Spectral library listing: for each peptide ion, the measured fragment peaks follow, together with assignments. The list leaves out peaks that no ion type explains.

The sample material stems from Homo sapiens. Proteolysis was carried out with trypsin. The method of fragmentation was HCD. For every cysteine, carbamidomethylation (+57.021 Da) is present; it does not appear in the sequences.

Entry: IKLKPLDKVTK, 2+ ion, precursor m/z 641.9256
129.102; 100.0 y1-H2O
130.086; 1.8 y1-NH3
147.113; 4.9 y1
230.149; 2.6 y2-H2O
242.186; 52.6 b2
248.159; 23.3 y2
337.259; 11.7 b3-H2O
347.227; 3.5 y3
355.270; 26.6 b3
370.283; 4.0 int. KLK
454.267; 11.4 int. KPLD
457.314; 2.5 y4-H2O
475.322; 16.1 y4
483.364; 5.0 b4
521.336; 4.1 y9²⁺
553.333; 16.1 int. PLDKV
576.376; 3.8 y10-H2O²⁺
585.383; 22.1 y10²⁺
632.919; 12.1 precursor-H2O²⁺
633.419; 14.2 precursor-H2O²⁺+i
782.478; 4.6 y7-H2O
800.484; 97.7 y7
808.528; 3.7 b7
928.580; 27.1 y8
936.628; 3.7 b8
1035.683; 16.3 b9
1041.667; 44.8 y9
1136.736; 3.9 b10
ID confidence: 99%

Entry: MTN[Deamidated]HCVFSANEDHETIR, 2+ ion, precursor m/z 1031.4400
110.071; 13.3 imm(H)
175.119; 16.1 y1
389.249; 30.8 y3
518.300; 9.6 y4
617.216; 11.6 a5
645.214; 52.0 b5
655.350; 76.1 y5
744.287; 52.5 b6
770.378; 16.0 y6
891.350; 28.5 b7
1013.462; 11.8 y8
1022.432; 30.4 precursor-H2O²⁺
1022.932; 79.7 precursor-NH3²⁺
1084.496; 32.5 y9
1171.542; 68.6 y10
1300.599; 13.2 y11-H2O
1318.606; 100.0 y11
1417.670; 54.3 y12
ID confidence: 90%

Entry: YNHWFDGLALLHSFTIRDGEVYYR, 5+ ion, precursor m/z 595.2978
110.072; 18.0 imm(H)
120.081; 17.5 imm(F)
136.076; 45.8 imm(Y)
143.118; 12.2 int. GL-CO
157.134; 14.3 int. LA-CO
159.092; 20.9 imm(W)
171.113; 6.2 int. GL
175.119; 6.5 y1
185.129; 12.3 int. LA
242.150; 9.3 int. GLA
251.150; 11.5 int. LH
252.109; 10.8 int. NH
286.140; 7.3 int. DGL
324.146; 5.7 int. HW
338.185; 7.5 y2
355.235; 5.5 int. GLAL
357.178; 5.7 int. DGLA
397.162; 6.1 b3-H2O
415.173; 16.7 b3
432.179; 9.2 b6²⁺
435.273; 6.3 int. ALLH
438.189; 8.2 int. NHW
501.247; 10.0 y3
548.272; 40.6 y13³⁺
585.966; 21.5 y14³⁺
586.306; 26.7 y14³⁺+i
600.315; 9.4 y4
623.661; 22.9 y15³⁺
636.324; 13.7 y10²⁺
647.341; 100.0 y16³⁺
685.036; 9.4 y17³⁺
704.041; 24.5 y18³⁺
709.858; 20.0 y11²⁺
742.386; 16.8 y19³⁺
748.321; 7.4 b5
753.374; 75.9 y12²⁺
786.382; 9.1 y6
812.898; 6.5 y13-H2O²⁺
813.400; 8.0 y13-H2O²⁺+i
821.904; 68.9 y13²⁺
863.347; 7.2 b6
878.447; 32.2 y14²⁺
903.346; 5.3 b7-NH3
920.370; 21.2 b7
934.987; 9.5 y15²⁺
970.508; 9.5 y16²⁺
ID confidence: 99%